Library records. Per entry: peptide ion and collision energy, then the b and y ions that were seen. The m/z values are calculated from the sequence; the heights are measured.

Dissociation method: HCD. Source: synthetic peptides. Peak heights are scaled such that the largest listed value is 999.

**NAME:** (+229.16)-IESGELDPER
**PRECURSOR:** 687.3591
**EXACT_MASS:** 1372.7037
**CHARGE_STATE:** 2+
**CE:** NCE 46
idx	MZ	Rel. Int.	Annotation
1	175.12	809	y1
2	304.16	50	y2
3	343.25	170	b1
4	401.21	999	y3
5	472.30	160	b2
6	559.33	70	b3
7	616.35	100	b4
8	629.33	10	y5
9	745.39	170	b5
10	858.48	20	b6
11	902.42	10	y8
12	973.50	60	b7

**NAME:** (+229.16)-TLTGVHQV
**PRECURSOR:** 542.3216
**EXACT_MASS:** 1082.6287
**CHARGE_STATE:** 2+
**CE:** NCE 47
idx	MZ	Rel. Int.	Annotation
1	118.09	40	y1
2	246.14	20	y2
3	331.22	270	b1
4	383.20	30	y3
5	419.75	10	b6^2
6	444.30	210	b2
7	545.35	300	b3
8	602.37	999	b4
9	701.44	260	b5

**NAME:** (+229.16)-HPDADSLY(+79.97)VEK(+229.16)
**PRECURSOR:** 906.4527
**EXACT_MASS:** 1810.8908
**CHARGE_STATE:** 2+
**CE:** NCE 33
idx	MZ	Rel. Int.	Annotation
1	367.23	999	b1
2	376.28	320	y1
3	505.32	110	y2
4	579.31	300	b3
5	604.39	90	y3
6	650.35	50	b4
7	723.34	80	y10^2
8	765.37	250	b5
9	847.42	90	y4
10	852.40	30	b6
11	960.50	30	y5
12	965.49	30	b7
13	1047.53	250	y6
14	1162.56	40	y7
15	1208.52	40	b8
16	1233.60	170	y8
17	1436.63	60	b10
18	1445.68	460	y10

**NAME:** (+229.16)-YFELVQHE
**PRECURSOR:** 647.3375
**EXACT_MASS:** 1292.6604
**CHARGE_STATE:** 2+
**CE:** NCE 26
idx	MZ	Rel. Int.	Annotation
1	285.12	509	y2
2	393.23	30	b1
3	413.18	100	y3
4	512.25	40	y4
5	540.30	20	b2
6	573.81	330	b7^2
7	625.33	50	y5
8	669.34	150	b3
9	782.43	360	b4
10	881.50	589	b5
11	901.44	20	y7
12	1009.56	999	b6

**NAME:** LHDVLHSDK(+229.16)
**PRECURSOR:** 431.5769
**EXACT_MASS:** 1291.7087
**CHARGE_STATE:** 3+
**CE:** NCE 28
idx	MZ	Rel. Int.	Annotation
1	251.15	519	b2
2	358.20	490	b6^2
3	366.18	110	b3
4	376.28	300	y1
5	414.74	130	y5^2
6	459.23	40	b8^2
7	464.28	70	y6^2
8	465.25	310	b4
9	491.30	270	y2
10	521.79	460	y7^2
11	578.33	999	b5
12	590.32	130	y8^2
13	715.39	180	b6

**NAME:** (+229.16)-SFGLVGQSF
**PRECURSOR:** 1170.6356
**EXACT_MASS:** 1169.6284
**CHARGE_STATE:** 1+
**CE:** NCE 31
idx	MZ	Rel. Int.	Annotation
1	253.12	20	y2
2	317.20	170	b1
3	464.27	180	b2
4	521.29	470	b3
5	537.27	10	y5
6	634.38	999	b4
7	733.44	579	b5
8	790.47	230	b6
9	918.52	260	b7
10	1005.56	100	b8

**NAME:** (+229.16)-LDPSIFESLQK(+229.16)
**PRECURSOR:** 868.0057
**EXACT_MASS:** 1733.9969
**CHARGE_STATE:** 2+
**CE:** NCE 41
idx	MZ	Rel. Int.	Annotation
1	343.25	230	b1
2	376.28	220	y1
3	417.25	20	y5^2
4	458.28	999	b2
5	504.33	160	y2
6	555.33	20	b3
7	617.42	70	y3
8	642.37	130	b4
9	704.45	130	y4
10	755.45	90	b5
11	833.49	50	y5
12	902.52	40	b6
13	980.56	70	y6
14	1031.56	50	b7
15	1093.65	20	y7
16	1118.59	30	b8
17	1180.68	10	y8
18	1231.68	10	b9
19	1277.73	80	y9
20	1392.76	10	y10

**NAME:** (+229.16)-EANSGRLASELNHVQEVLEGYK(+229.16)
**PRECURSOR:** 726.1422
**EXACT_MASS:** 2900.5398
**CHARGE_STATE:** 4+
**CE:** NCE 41
idx	MZ	Rel. Int.	Annotation
1	359.21	30	b1
2	376.28	180	y1
3	422.73	30	b6^2
4	514.79	10	b8^2
5	536.95	140	b13^3
6	539.34	60	y2
7	544.29	10	b3
8	558.30	20	b9^2
9	569.97	60	b14^3
10	596.36	250	y3
11	612.66	70	b15^3
12	622.83	230	b10^2
13	631.32	10	b4
14	655.67	60	b16^3
15	679.37	170	b11^2
16	725.40	190	y4
17	736.39	999	b12^2
18	804.92	160	b13^2
19	838.49	160	y5
20	854.45	30	b14^2
21	918.48	20	b15^2
22	937.56	60	y6
23	983.00	20	b16^2
24	1066.60	20	y7
25	1194.66	30	y8
26	1471.77	20	b12

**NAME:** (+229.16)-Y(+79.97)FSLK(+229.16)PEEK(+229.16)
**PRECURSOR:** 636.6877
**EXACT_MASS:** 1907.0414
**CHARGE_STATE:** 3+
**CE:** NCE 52
idx	MZ	Rel. Int.	Annotation
1	376.28	619	y1
2	473.20	999	b1
3	505.32	350	y2
4	620.27	330	b2
5	634.36	160	y3
6	707.30	310	b3
7	731.41	669	y4
8	820.38	110	b4

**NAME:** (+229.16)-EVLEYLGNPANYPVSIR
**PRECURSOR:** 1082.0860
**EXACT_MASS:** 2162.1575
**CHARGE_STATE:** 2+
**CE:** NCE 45
idx	MZ	Rel. Int.	Annotation
1	175.12	230	y1
2	288.20	40	y2
3	359.21	999	b1
4	375.24	50	y3
5	458.28	539	b2
6	571.36	470	y5
7	700.41	539	b4
8	734.42	70	y6
9	848.46	30	y7
10	863.47	240	b5
11	919.50	10	y8
12	976.56	70	b6
13	1016.55	120	y9
14	1033.58	80	b7
15	1130.60	30	y10
16	1147.62	70	b8
17	1187.62	70	y11
18	1300.70	40	y12
19	1463.76	50	y13
20	1592.81	20	y14